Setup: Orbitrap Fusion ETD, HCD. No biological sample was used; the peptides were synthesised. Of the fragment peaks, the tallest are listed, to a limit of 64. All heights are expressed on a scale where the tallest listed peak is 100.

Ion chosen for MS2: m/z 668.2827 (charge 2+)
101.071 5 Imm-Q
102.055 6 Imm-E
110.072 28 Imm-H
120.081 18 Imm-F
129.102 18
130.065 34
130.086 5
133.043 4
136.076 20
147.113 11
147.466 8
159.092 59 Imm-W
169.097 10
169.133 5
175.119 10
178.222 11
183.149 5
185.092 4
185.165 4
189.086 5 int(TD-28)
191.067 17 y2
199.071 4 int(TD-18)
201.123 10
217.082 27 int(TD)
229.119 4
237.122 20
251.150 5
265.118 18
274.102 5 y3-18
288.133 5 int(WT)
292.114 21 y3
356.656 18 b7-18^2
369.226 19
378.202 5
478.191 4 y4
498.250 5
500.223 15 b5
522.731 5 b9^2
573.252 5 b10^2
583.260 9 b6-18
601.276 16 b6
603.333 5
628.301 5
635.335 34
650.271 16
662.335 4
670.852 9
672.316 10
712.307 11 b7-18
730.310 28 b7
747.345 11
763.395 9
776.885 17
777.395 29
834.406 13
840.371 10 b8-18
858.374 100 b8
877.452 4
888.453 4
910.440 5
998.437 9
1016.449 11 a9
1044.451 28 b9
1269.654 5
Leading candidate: HGASFTEQWTDG [high]
Measured neutral mass: 1334.551 Da
Specificity: one end was not made by the enzyme